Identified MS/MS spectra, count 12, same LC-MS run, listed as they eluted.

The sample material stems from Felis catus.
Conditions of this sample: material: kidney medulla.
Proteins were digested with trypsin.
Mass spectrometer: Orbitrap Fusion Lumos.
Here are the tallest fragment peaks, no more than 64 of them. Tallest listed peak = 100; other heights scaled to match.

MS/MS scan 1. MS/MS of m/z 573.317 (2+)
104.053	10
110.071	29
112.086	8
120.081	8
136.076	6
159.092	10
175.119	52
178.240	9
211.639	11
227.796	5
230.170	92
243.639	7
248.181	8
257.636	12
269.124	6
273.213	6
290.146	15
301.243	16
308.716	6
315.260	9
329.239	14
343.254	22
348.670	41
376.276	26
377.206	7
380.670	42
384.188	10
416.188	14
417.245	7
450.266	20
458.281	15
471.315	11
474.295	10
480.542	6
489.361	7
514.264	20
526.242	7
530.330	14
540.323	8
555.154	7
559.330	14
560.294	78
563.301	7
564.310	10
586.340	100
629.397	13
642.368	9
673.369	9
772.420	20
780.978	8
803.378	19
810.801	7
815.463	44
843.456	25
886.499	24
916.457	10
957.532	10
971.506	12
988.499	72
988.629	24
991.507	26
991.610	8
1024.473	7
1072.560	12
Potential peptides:
* [+229.1629]-LQDWAQR (prob. 95%)
Mods: a TMT 6/10/11-plex tag on the N-terminus; Protein match: Guanidinoacetate N-methyltransferase (GAMT, A0ABI8A0P6)
Marked peaks: 112.09 = R-NH3 immonium, 159.09 = W immonium, 175.12 = y1, 230.17 = cleaved tag, 315.26 = a1, 343.25 = b1, 471.32 = b2, 560.29 = y4, 564.31 = prec-H2O^2+, 586.34 = b3, 772.42 = b4, 803.38 = y6, 815.46 = a5, 843.46 = b5, 971.51 = b6

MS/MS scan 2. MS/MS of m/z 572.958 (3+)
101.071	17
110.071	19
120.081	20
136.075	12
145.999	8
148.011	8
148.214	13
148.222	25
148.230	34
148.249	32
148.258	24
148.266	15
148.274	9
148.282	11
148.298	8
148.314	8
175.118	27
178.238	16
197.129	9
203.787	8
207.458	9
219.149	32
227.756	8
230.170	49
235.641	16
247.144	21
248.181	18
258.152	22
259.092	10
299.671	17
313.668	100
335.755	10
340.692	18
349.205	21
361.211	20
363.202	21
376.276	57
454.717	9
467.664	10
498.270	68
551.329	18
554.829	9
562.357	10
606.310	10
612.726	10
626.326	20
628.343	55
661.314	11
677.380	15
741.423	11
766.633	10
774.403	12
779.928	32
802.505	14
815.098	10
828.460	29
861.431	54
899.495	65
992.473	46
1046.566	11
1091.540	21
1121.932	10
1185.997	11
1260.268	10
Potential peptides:
* [+229.1629]-MHQVMSLEEVER (prob. 99%)
Mods: a TMT 6/10/11-plex tag on the N-terminus; Protein match: Charged multivesicular body protein 6 (CHMP6, A0ABI7ZRT6)
Marked peaks: 101.07 = Q immonium, 110.07 = H immonium, 175.12 = y1, 230.17 = cleaved tag, 313.67 = b3^2+, 361.21 = b1, 363.20 = b4^2+, 498.27 = b2, 626.33 = b3, 661.31 = y5, 774.40 = y6, 861.43 = y7, 992.47 = y8, 1091.54 = y9

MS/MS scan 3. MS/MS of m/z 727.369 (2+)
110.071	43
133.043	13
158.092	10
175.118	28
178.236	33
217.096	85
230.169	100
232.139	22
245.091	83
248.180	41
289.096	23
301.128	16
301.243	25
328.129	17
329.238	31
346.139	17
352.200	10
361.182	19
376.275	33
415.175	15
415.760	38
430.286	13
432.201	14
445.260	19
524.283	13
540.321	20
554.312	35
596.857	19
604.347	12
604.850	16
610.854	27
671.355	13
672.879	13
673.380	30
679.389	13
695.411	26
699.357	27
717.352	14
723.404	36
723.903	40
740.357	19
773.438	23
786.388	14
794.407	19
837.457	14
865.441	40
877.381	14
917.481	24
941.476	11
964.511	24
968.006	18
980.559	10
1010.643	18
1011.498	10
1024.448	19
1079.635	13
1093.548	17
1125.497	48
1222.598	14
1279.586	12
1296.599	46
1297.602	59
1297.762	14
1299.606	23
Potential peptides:
* [+229.1629]-VTFC[+57.0215]GAVEEGR (prob. 99%)
Mods: a TMT 6/10/11-plex tag on the N-terminus and carbamidomethylation on C4; Protein match: Aldehyde dehydrogenase domain-containing protein (ALDH16A1, A0ABI7Z6V8)
Marked peaks: 133.04 = C(cam) immonium, 158.09 = y1-NH3, 175.12 = y1, 230.17 = cleaved tag, 232.14 = y2, 289.10 = internal C[+57.0215]GA, 301.24 = a1, 329.24 = b1, 361.18 = y3, 430.29 = b2, 717.35 = y7, 794.41 = b5, 865.44 = b6, 877.38 = y8, 964.51 = b7, 1024.45 = y9, 1093.55 = b8, 1125.50 = y10, 1222.60 = b9

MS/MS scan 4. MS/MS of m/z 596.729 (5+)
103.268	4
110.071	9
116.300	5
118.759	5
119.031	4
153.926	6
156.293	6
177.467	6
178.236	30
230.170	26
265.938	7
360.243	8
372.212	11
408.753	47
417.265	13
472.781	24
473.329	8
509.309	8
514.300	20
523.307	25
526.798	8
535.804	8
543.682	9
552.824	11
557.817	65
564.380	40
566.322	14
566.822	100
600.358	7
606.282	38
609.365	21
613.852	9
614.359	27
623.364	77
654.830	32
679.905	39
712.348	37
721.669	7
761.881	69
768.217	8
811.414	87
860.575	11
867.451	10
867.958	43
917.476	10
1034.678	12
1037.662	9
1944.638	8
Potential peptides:
* [+229.1629]-K[+229.1629]GGDQTSLLVVDK[+229.1629]ETDHMYR (prob. 99%)
Mods: a TMT 6/10/11-plex tag on the N-terminus, a TMT 6/10/11-plex tag on K1 and a TMT 6/10/11-plex tag on K13; Protein match: PDZ domain-containing protein (PDZK1, A0ABI7ZKX1)
Marked peaks: 110.07 = H immonium, 230.17 = cleaved tag, 408.75 = b4^2+, 472.78 = b5^2+, 514.30 = b6-H2O^2+, 523.31 = b6^2+, 557.82 = b7-H2O^2+, 566.82 = b7^2+, 606.28 = y4, 614.36 = b8-H2O^2+, 623.36 = b8^2+, 654.83 = y8^2+, 679.91 = b9^2+, 712.35 = y9^2+, 761.88 = y10^2+, 811.41 = y11^2+, 867.96 = y12^2+

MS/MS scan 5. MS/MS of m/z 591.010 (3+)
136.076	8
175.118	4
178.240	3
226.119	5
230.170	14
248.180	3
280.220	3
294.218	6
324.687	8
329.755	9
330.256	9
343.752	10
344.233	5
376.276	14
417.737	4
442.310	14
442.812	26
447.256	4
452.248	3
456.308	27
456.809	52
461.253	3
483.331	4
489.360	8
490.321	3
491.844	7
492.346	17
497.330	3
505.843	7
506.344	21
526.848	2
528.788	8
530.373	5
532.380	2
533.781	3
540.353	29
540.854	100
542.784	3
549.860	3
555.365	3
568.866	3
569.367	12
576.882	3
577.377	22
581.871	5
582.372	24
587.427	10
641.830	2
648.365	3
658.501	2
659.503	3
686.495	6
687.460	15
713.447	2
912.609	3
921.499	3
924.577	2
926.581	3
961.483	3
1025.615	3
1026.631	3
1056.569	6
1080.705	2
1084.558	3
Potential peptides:
* [+229.1629]-RFDVSSYPTLK[+229.1629] (prob. 90%)
Mods: a TMT 6/10/11-plex tag on the N-terminus and a TMT 6/10/11-plex tag on K11; Protein match: Protein disulfide-isomerase (PDIA4, A0ABI8A4T8)
Marked peaks: 136.08 = Y immonium, 230.17 = cleaved tag, 324.69 = b3^2+, 344.23 = y4^2+, 376.28 = y1, 417.74 = b5^2+, 452.25 = b6-H2O^2+, 461.25 = b6^2+, 489.36 = y2, 533.78 = b7-H2O^2+, 542.78 = b7^2+, 641.83 = b9^2+, 648.37 = b3, 687.46 = y4, 921.50 = b6, 1056.57 = a7, 1084.56 = b7

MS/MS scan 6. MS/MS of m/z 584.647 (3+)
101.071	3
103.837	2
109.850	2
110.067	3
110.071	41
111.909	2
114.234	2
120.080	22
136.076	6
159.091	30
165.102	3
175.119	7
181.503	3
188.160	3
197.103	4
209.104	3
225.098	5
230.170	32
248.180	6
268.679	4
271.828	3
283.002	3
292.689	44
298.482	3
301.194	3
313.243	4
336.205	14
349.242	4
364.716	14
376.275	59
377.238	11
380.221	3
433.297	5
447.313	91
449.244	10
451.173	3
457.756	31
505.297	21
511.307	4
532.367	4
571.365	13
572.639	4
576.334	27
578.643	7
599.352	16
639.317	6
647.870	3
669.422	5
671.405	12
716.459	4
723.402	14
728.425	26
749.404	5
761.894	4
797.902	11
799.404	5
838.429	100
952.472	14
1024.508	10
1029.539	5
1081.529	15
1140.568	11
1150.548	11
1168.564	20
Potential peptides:
* [+229.1629]-FQAFDWGSHAK[+229.1629] (prob. 99%)
Mods: a TMT 6/10/11-plex tag on the N-terminus and a TMT 6/10/11-plex tag on K11; Protein match: Lipase A, lysosomal acid type (LIPA, A0ABI7WC50)
Marked peaks: 101.07 = Q immonium, 110.07 = H immonium, 120.08 = F immonium, 159.09 = W immonium, 197.10 = internal SH-CO, 209.10 = internal HA, 225.10 = internal SH, 230.17 = cleaved tag, 292.69 = y3^2+, 336.21 = y4^2+, 349.24 = a1, 364.72 = y5^2+, 376.28 = y1, 377.24 = b1, 447.31 = y2, 449.24 = y6-NH3^2+, 457.76 = y6^2+, 505.30 = b2, 576.33 = b3, 578.64 = prec-H2O^3+, 671.41 = y4, 723.40 = b4, 728.43 = y5, 838.43 = b5, 1024.51 = b6, 1029.54 = y7, 1081.53 = b7, 1140.57 = a8, 1150.55 = b8-H2O, 1168.56 = b8

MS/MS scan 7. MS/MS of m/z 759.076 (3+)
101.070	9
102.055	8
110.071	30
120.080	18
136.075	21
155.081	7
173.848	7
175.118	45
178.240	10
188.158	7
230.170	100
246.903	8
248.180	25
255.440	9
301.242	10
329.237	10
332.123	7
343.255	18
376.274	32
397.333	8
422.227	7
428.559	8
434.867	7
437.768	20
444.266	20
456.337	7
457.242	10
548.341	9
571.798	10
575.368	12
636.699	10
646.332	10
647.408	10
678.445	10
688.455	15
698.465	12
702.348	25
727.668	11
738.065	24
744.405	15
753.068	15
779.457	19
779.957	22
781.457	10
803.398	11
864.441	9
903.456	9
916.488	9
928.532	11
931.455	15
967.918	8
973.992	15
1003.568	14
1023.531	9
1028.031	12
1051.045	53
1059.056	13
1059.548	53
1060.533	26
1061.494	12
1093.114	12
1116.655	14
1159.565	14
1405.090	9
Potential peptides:
* [+229.1629]-VDEETQEVLENLK[+229.1629]DR (prob. 99%)
Mods: a TMT 6/10/11-plex tag on the N-terminus and a TMT 6/10/11-plex tag on K13; Protein match: 45 kDa calcium-binding protein (SDF4, A0ABI7Z9B6)
Marked peaks: 101.07 = Q immonium, 102.06 = E immonium, 175.12 = y1, 230.17 = cleaved tag, 301.24 = a1, 329.24 = b1, 437.77 = y5^2+, 444.27 = b2, 647.41 = y3, 702.35 = b4, 753.07 = prec-H2O^3+, 803.40 = b5, 903.46 = a6, 916.49 = y13^2+, 931.46 = b6, 973.99 = y14^2+, 1003.57 = y6, 1051.05 = b14^2+, 1116.66 = y7, 1159.57 = b8

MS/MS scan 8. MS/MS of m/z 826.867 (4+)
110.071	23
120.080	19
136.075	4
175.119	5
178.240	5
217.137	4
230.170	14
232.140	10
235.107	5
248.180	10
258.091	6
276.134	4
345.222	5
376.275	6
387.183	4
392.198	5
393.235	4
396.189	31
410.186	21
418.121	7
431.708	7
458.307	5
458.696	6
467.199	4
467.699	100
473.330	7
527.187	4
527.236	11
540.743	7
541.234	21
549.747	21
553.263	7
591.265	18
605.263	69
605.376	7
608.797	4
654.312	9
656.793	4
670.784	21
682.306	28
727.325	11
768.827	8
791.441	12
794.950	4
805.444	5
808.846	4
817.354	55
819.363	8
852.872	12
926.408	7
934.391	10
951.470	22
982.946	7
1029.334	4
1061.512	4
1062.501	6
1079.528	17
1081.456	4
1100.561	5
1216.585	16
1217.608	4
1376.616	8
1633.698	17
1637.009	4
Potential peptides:
* [+229.1629]-YC[+57.0215]EHDFQMLFAPC[+57.0215]C[+57.0215]HQC[+57.0215]GEFIIGR (prob. 99%)
Mods: a TMT 6/10/11-plex tag on the N-terminus, carbamidomethylation on C2, carbamidomethylation on C13, carbamidomethylation on C14 and carbamidomethylation on C17; Protein match: LIM and senescent cell antigen-like-containing domain protein (LIMS1, A0ABI7VZI8)
Marked peaks: 110.07 = H immonium, 120.08 = F immonium, 136.08 = Y immonium, 175.12 = y1, 230.17 = cleaved tag, 232.14 = y2, 258.09 = internal PC[+57.0215], 276.13 = internal FQ, 345.22 = y3, 392.20 = internal MLF, 393.24 = b1, 410.19 = b4^2+, 418.12 = internal PC[+57.0215]C[+57.0215], 458.31 = y4, 458.70 = b5-H2O^2+, 467.70 = b5^2+, 541.23 = b6^2+, 553.26 = b2, 605.26 = b7^2+, 605.38 = y5, 608.80 = y10^2+, 654.31 = a3, 670.78 = b8^2+, 682.31 = b3, 727.33 = b9^2+, 768.83 = y12^2+, 791.44 = y7, 808.85 = y13-NH3^2+, 817.35 = y13^2+, 819.36 = b4, 852.87 = y14^2+, 926.41 = y15^2+, 934.39 = b5, 951.47 = y8, 982.95 = y16^2+, 1061.51 = y9-H2O, 1062.50 = y9-NH3, 1079.53 = y9, 1081.46 = b6, 1216.59 = y10, 1376.62 = y11, 1633.70 = y13

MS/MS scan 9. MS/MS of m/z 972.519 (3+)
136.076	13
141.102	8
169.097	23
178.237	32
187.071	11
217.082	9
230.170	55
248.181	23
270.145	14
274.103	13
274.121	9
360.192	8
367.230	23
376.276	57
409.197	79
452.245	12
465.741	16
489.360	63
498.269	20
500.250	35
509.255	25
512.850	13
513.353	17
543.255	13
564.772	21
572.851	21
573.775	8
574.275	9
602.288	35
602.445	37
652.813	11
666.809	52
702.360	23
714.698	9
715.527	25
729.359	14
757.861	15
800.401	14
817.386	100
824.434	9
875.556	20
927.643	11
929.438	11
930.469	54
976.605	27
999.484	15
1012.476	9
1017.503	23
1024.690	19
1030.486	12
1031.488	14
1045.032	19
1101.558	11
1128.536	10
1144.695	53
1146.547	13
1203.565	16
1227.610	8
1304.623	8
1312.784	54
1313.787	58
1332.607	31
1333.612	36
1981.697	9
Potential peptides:
* [+229.1629]-HMGFDISEGEVTAPAPATC[+57.0215]LILK[+229.1629] (prob. 99%)
Mods: a TMT 6/10/11-plex tag on the N-terminus, carbamidomethylation on C19 and a TMT 6/10/11-plex tag on K23; Protein match: Phospholysine phosphohistidine inorganic pyrophosphate phosphatase (LHPP, A0ABI7WQA4)
Marked peaks: 141.10 = internal AP-CO, 169.10 = internal AP, 187.07 = internal EG, 217.08 = internal SE, 230.17 = cleaved tag, 270.15 = internal TAP, 274.10 = internal SEG, 274.12 = internal C[+57.0215]L, 367.23 = b1, 376.28 = y1, 409.20 = b5^2+, 465.74 = b6^2+, 489.36 = y2, 498.27 = b2, 500.25 = b7-H2O^2+, 509.26 = b7^2+, 543.26 = internal PATC[+57.0215]L, 564.77 = b8-H2O^2+, 572.85 = y8^2+, 573.78 = b8^2+, 574.28 = b8^2+ 13C, 602.29 = b9^2+, 602.45 = y3, 666.81 = b10^2+, 702.36 = b4, 715.53 = y4, 757.86 = b12-H2O^2+, 817.39 = b5, 875.56 = y5, 930.47 = b6, 976.61 = y6, 999.48 = b7-H2O, 1017.50 = b7, 1128.54 = b8-H2O, 1144.70 = y8, 1146.55 = b8, 1203.57 = b9, 1312.78 = y10, 1313.79 = y10 13C, 1332.61 = b10, 1333.61 = b10 13C

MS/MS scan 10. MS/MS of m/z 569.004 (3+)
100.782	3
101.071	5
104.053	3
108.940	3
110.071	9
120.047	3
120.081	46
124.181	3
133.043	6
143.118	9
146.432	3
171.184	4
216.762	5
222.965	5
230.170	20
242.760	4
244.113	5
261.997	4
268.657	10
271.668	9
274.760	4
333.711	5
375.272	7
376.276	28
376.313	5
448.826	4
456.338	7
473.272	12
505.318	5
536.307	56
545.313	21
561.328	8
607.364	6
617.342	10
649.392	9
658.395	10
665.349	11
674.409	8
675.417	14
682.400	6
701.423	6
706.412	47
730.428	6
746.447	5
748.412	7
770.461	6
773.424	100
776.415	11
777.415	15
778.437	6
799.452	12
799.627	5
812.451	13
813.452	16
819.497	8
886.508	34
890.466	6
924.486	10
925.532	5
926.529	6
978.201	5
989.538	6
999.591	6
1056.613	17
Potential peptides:
* [+229.1629]-DSLIDIIGIC[+57.0215]K[+229.1629] (prob. 99%)
Mods: a TMT 6/10/11-plex tag on the N-terminus, carbamidomethylation on C10 and a TMT 6/10/11-plex tag on K11; Protein match: Replication protein A subunit (RPA1, A0ABI8AJ31)
Marked peaks: 133.04 = C(cam) immonium, 230.17 = cleaved tag, 268.66 = y2^2+, 376.28 = y1, 536.31 = y2, 545.31 = b3, 649.39 = y3, 658.40 = b4, 706.41 = y4, 773.42 = b5, 819.50 = y5, 886.51 = b6, 999.59 = b7, 1056.61 = b8

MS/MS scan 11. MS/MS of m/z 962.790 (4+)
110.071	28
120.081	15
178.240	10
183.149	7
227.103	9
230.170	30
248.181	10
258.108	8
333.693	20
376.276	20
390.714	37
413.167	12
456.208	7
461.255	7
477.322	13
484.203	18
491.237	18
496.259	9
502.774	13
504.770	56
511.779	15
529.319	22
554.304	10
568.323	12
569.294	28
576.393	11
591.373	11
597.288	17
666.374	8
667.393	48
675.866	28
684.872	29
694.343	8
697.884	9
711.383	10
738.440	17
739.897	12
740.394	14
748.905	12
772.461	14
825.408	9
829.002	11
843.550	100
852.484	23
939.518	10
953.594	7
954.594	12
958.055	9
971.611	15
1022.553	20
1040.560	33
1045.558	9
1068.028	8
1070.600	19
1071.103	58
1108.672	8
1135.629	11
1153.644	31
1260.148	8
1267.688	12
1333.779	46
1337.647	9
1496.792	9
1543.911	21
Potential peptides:
* [+229.1629]-LTFFNSTLNTAGLVPEGEALPIPGAHQPGIVTK[+229.1629] (prob. 99%)
Mods: a TMT 6/10/11-plex tag on the N-terminus and a TMT 6/10/11-plex tag on K33; Protein match: 10-formyltetrahydrofolate dehydrogenase (ALDH1L1, A0ABI7XFW3)
Marked peaks: 110.07 = H immonium, 120.08 = F immonium, 227.10 = internal PE, 230.17 = cleaved tag, 258.11 = internal GEA, 376.28 = y1, 413.17 = internal PEGE, 477.32 = y2, 484.20 = internal PEGEA, 491.24 = internal PGAHQ, 576.39 = y3, 591.37 = b3, 597.29 = internal PEGEAL, 667.39 = y11^2+, 738.44 = b4, 772.46 = y13^2+, 829.00 = y14^2+, 843.55 = y6, 852.48 = b5, 939.52 = b6, 953.59 = y7-H2O, 971.61 = y7, 1022.55 = b7-H2O, 1040.56 = b7, 1070.60 = y19^2+, 1108.67 = y8, 1135.63 = y31^3+, 1153.64 = b8, 1267.69 = b9, 1333.78 = y11, 1496.79 = b12, 1543.91 = y13

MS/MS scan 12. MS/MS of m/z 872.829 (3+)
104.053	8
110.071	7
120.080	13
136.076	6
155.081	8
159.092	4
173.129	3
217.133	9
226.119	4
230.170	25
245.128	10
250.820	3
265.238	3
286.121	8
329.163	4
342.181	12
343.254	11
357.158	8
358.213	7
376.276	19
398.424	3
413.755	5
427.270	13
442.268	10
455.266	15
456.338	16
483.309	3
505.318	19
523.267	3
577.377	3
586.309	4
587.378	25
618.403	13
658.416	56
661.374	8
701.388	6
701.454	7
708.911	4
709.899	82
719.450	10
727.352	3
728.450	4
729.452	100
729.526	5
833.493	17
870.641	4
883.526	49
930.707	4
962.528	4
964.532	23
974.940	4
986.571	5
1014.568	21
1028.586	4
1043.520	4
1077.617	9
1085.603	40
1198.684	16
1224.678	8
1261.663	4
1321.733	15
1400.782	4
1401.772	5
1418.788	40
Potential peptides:
* [+229.1629]-ILMAAPGMAIPPFIMNTLEK[+229.1629] (prob. 99%)
Mods: a TMT 6/10/11-plex tag on the N-terminus and a TMT 6/10/11-plex tag on K20; Protein match: Sideroflexin-1 (SFXN1, A0ABI7ZSE8)
Marked peaks: 104.05 = M immonium, 120.08 = F immonium, 155.08 = internal PG, 217.13 = internal PF-CO, 226.12 = internal APG, 230.17 = cleaved tag, 245.13 = internal PF, 286.12 = internal PGM, 342.18 = internal PPF, 343.25 = b1, 357.16 = internal APGM, 358.21 = internal PFI, 376.28 = y1, 455.27 = internal IPPF, 456.34 = b2, 505.32 = y2, 586.31 = internal PPFIM, 587.38 = b3, 618.40 = y3, 658.42 = b4, 661.37 = y9^2+, 701.39 = y10-NH3^2+, 701.45 = a5, 709.90 = y10^2+, 719.45 = y4, 729.45 = b5, 833.49 = y5, 883.53 = b7, 964.53 = y6, 986.57 = a8, 1014.57 = b8, 1077.62 = y7, 1085.60 = b9, 1198.68 = b10, 1224.68 = y8, 1321.73 = y9, 1400.78 = y10-H2O, 1401.77 = y10-NH3, 1418.79 = y10